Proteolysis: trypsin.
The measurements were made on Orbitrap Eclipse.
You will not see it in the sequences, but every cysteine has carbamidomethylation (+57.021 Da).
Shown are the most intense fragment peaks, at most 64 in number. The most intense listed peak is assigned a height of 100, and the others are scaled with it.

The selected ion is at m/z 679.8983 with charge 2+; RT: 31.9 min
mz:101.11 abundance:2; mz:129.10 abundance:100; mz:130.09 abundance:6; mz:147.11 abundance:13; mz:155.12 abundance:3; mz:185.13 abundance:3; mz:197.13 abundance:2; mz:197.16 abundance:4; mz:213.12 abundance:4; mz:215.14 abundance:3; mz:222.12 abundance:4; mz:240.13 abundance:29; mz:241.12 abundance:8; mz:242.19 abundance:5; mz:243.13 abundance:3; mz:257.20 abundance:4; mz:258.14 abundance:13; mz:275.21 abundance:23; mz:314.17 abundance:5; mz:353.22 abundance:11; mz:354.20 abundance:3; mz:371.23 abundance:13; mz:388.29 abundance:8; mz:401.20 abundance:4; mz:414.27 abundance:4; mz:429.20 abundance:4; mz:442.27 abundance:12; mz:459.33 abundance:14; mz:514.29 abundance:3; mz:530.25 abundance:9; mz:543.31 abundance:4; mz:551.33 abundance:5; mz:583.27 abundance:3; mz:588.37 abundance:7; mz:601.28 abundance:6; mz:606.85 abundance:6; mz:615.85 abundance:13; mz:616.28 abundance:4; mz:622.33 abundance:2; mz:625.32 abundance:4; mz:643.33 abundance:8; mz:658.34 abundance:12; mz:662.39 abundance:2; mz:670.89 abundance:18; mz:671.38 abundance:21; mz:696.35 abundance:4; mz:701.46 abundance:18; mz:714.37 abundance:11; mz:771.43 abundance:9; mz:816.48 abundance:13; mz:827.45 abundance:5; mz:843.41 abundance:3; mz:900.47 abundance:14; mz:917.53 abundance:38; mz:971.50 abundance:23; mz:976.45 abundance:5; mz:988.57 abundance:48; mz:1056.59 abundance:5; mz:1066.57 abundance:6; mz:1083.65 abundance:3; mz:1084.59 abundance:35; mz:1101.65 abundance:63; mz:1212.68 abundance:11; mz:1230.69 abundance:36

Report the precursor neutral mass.
Computed: 1357.782 Da. Method: (m/z − 1.00728) × 2.

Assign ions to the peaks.
101.11 a_1; 129.10 y_1-H2O; 130.09 y_1-NH3; 147.11 y_1; 185.13 internal-LA; 215.14 internal-EL-CO; 240.13 b_2-H2O; 241.12 b_2-NH3; 242.19 internal-LK; 243.13 internal-EL; 257.20 y_2-H2O; 258.14 b_2; 275.21 y_2; 314.17 internal-ELA; 353.22 b_3-H2O; 354.20 b_3-NH3; 371.23 b_3; 388.29 y_3; 401.20 internal-LATD; 414.27 a_4; 429.20 internal-DIEA; 442.27 b_4; 459.33 y_4; 543.31 b_5; 551.33 y_10++; 588.37 y_5; 606.85 b_11++; 615.85 y_11++; 658.34 b_6; 670.89 prec-H2O++; 671.38 prec-NH3++; 701.46 y_6; 771.43 b_7; 816.48 y_7; 900.47 b_8; 917.53 y_8; 971.50 b_9; 988.57 y_9; 1056.59 a_10; 1066.57 b_10-H2O; 1084.59 b_10; 1101.65 y_10; 1212.68 b_11; 1230.69 y_11

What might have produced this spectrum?
KELATDIEALKK 99%

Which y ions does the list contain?
y1, y2, y3, y4, y5, y6, y7, y8, y9, y10 and y11.

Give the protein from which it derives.
Cyanobacterial aminoacyl-tRNA synthetase CAAD domain-containing protein (KIW84_030197, A0A9D4XMP0, Pisum sativum), residues 191 to 202.